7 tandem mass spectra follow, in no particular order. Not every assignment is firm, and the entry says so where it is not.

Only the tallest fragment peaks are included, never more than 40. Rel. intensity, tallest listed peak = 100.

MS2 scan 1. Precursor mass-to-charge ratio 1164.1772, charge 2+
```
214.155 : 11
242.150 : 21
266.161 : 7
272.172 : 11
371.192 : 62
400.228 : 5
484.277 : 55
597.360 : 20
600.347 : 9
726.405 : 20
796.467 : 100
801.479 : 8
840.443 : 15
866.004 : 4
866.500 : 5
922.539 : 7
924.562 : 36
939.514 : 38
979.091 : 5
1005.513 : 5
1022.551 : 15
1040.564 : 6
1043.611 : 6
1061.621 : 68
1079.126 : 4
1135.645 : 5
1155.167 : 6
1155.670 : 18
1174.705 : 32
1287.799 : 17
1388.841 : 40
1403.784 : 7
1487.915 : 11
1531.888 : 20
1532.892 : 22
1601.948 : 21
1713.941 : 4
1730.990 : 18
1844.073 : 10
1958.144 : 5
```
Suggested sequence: (+57.02)-IAELLENVTLIHKPVSLQPR, 90%
Order not fixed by the main ion series: P14-V15, S16-L17, P19-R20
Annotated peaks: 272.172 y_2, 400.228 y_3, 600.347 y_5, 796.467 y_7, 924.562 y_8, 1061.621 y_9, 1174.705 y_10, 1287.799 y_11, 1388.841 y_12, 1487.915 y_13, 1601.948 y_14, 801.479 y_14(2+), 1730.990 y_15, 866.004 y_15(2+), 1844.073 y_16, 922.539 y_16(2+), 979.091 y_17(2+), 1043.611 y_18(2+), 1079.126 y_19(2+), 242.150 b_2, 371.192 b_3, 484.277 b_4, 597.360 b_5, 726.405 b_6, 840.443 b_7, 939.514 b_8, 1040.564 b_9, 1403.784 b_12, 1531.888 b_13, 1022.551 b_9-18, 1135.645 b_10-18, 214.155 a_2, 1155.167 parent-18(2+), 1155.670 parent-17(2+), 266.161 internal HK, 866.500 y_15(2+) isotope, 1532.892 b_13 isotope

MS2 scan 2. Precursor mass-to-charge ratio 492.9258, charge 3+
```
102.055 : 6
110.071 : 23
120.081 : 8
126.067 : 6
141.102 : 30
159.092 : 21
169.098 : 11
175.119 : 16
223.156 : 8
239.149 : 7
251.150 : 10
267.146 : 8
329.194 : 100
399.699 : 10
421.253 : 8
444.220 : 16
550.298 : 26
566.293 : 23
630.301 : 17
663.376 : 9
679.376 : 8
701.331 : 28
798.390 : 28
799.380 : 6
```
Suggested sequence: H(+15.99)LGLEIPAWDGPR, 55%; or another sequence or form, 45%
Annotated peaks: 175.119 y_1, 329.194 y_3, 444.220 y_4, 630.301 y_5, 701.331 y_6, 798.390 y_7, 399.699 y_7(2+), 267.146 b_2, 566.293 b_5, 679.376 b_6, 126.067 a_1, 239.149 a_2, 141.102 internal PA-28, 169.098 internal PA, 102.055 imm. E, 110.071 imm. H, 159.092 imm. W

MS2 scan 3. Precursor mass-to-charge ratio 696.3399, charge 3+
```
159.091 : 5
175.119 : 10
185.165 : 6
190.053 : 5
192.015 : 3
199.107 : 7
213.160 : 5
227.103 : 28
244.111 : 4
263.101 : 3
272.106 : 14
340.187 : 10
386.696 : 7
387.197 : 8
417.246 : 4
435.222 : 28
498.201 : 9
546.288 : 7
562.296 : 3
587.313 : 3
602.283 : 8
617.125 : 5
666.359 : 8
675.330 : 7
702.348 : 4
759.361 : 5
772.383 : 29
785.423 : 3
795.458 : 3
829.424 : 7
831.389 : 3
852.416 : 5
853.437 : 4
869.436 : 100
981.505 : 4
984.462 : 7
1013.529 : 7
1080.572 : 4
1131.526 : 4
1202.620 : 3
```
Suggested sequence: GELRDTILDWED(+57.02)SLPDR, 30%; or GELRDTILDWE(+57.02)DSLPDR, 5%; or another sequence or form, 65%
Same sequence; the site is what is uncertain.
Annotated peaks under the best match: 175.119 y_1, 387.197 y_3, 587.313 y_5, 759.361 y_6, 785.423 b_7, 1013.529 b_9, 159.091 imm. W

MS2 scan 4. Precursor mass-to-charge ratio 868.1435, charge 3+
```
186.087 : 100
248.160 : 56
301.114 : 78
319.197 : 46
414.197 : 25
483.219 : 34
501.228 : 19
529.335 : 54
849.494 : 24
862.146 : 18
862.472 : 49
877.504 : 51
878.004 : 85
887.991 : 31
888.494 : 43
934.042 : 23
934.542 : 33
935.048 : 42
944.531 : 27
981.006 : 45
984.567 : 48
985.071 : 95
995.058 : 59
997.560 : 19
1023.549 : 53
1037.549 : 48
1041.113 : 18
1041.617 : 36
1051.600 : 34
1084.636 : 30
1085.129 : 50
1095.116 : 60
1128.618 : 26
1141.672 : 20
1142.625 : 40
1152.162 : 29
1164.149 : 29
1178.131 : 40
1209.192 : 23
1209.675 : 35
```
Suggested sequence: no reliable match

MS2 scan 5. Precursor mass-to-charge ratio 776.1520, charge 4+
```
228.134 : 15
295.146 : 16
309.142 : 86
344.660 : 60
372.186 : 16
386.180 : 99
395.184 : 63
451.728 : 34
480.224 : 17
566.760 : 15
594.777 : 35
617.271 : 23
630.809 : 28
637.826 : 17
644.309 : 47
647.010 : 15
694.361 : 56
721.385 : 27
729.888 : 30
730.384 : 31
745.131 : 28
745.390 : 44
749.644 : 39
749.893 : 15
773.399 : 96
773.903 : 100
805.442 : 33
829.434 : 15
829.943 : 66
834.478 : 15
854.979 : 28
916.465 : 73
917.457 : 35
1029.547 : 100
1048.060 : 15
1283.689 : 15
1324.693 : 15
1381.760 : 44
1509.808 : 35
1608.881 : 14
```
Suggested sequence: (+57.02)-HVDAHATLSDGVVVQVMGLLSNSGQPERK, 15%; or H(+57.02)VDAHATLSDGVVVQVMGLLSNSGQPERK, 10%; or another sequence or form, 75%
Same sequence; the site is what is uncertain.
Annotated peaks under the best match: 805.442 y_23(3+), 480.224 b_4, 617.271 b_5, 309.142 b_5(2+), 344.660 b_6(2+), 395.184 b_7(2+), 451.728 b_8(2+), 630.809 b_12(2+), 749.893 y_14-17(2+), 1048.060 y_20-18(2+), 386.180 b_7-18(2+)

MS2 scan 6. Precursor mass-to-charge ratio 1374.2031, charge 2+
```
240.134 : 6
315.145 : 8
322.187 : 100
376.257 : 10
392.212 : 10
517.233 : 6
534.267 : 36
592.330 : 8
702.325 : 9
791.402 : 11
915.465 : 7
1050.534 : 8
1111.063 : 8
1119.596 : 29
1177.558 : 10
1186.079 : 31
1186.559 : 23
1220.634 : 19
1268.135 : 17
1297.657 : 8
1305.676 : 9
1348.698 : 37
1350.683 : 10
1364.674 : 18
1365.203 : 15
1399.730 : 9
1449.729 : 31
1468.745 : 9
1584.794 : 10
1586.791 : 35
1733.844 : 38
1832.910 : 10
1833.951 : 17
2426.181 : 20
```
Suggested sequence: no confident match

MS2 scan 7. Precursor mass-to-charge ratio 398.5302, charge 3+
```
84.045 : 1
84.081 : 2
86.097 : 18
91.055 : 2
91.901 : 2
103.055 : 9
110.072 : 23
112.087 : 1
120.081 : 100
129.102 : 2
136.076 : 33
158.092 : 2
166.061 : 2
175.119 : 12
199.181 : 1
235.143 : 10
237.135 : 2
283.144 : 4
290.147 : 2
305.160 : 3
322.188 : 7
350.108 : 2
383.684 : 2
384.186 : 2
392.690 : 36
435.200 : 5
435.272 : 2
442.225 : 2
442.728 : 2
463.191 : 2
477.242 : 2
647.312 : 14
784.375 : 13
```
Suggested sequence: FYVHN(-17.03)DIFR, 75%; or another sequence or form, 25%
Annotated peaks: 175.119 y_1, 322.188 y_2, 435.272 y_3, 647.312 y_5, 784.375 y_6, 392.690 y_6(2+), 442.225 y_7(2+), 158.092 y_1-17, 305.160 y_2-17, 383.684 y_6-18(2+), 283.144 a_2, 237.135 internal VH, 350.108 internal HN(-17.03)D, 463.191 internal HN(-17.03)DI, 86.097 imm. L/I, 110.072 imm. H, 112.087 imm. R-17, 120.081 imm. F, 136.076 imm. Y

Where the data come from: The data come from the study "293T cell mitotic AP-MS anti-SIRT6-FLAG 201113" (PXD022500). Source organism: Homo sapiens. The study asks how SIRT6 and the anaphase-promoting complex (APC/C) regulate each other during mitosis. HEK293T cells stably expressing FLAG-tagged SIRT6 or an empty vector were arrested in mitosis with paclitaxel, and anti-FLAG immunoprecipitates were analysed by affinity purification mass spectrometry to find SIRT6 interaction partners. Paclitaxel-arrested 293T cells lysed, anti-FLAG immunoprecipitation, SDS-PAGE, in-gel tryptic digestion; nano-LC C18 120 min gradient, Q Exactive HF-X DDA, ion trap CID MS/MS; Sequest HT/Proteome Discoverer and SAINT scoring. Recorded for this sample: strain: HEK293T; material: cells; treatment: paclitaxel (mitotic arrest); time: mitosis; medium: DMEM with 10% fetal bovine serum; extract: anti-FLAG immunoprecipitation, in-gel digest. Peptides were generated by digestion with trypsin. The fragments were produced by HCD.